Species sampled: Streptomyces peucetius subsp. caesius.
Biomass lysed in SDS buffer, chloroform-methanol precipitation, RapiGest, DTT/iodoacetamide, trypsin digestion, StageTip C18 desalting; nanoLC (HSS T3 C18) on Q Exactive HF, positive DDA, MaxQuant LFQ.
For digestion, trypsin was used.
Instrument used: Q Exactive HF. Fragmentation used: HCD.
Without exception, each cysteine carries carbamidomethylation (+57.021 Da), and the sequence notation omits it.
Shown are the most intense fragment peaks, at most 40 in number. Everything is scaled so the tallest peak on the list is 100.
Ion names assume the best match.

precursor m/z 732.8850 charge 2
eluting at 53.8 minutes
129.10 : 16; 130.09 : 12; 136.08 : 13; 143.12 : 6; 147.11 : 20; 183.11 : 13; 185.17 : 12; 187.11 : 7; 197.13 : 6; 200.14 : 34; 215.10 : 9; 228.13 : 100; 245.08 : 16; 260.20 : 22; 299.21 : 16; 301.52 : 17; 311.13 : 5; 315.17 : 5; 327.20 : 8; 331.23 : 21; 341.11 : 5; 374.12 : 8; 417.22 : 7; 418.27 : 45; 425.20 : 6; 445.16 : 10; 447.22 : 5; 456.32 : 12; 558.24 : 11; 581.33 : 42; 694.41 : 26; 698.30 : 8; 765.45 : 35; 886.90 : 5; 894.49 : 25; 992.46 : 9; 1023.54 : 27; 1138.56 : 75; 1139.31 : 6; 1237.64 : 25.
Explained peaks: 129.10 (y1-H2O), 130.09 (y1-NH3), 136.08 (immonium Y), 147.11 (y1), 187.11 (int. VD-CO), 200.14 (a3), 215.10 (int. VD), 228.13 (b3), 245.08 (int. DE), 260.20 (y2), 299.21 (a4), 327.20 (b4), 331.23 (y3), 374.12 (int. DEE), 418.27 (y4), 445.16 (int. DEEA), 581.33 (y5), 694.41 (y6), 765.45 (y7), 894.49 (y8), 1023.54 (y9), 1138.56 (y10), 1237.64 (y11)
What it could be:
  GGIVDEEALYSALK (confidence 0.99)
Modifications: none
Calculated monoisotopic mass: 1463.7508 Da
Mass error: +3.2 ppm
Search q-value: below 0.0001
Neutral mass: 1463.755 Da